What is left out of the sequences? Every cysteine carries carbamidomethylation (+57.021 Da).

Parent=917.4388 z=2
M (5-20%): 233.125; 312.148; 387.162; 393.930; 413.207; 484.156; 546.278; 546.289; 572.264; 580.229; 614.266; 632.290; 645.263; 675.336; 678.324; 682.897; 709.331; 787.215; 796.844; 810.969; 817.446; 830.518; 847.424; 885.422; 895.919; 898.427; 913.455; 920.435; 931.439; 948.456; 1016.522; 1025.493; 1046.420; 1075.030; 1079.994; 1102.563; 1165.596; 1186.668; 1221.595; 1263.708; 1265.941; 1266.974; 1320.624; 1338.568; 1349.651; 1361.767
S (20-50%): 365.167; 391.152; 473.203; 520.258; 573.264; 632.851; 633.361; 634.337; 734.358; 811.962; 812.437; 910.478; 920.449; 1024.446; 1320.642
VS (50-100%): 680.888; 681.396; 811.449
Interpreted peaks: 546.289 is y4, 675.336 is y5 +E, 1016.522 is y8 +LDL, 1349.651 is y11 +EFG, 614.266 is b5, 931.439 is b8 +FGL, 885.422 is y7-H2O, 913.455 is b8-H2O
Call: LDQQEFGLDLEELER
Est. probability: 0.90
Other contenders: none found
Mods: none
Observed mass: 1832.863 Da

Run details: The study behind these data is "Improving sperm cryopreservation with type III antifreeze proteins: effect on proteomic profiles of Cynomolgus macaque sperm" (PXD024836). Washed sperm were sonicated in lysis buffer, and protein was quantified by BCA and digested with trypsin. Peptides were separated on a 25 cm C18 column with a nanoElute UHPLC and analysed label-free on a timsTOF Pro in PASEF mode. Experimental condition: organism: Macaca fascicularis; material: sperm. Protein cleavage by trypsin. Acquisition instrument: timsTOF Pro.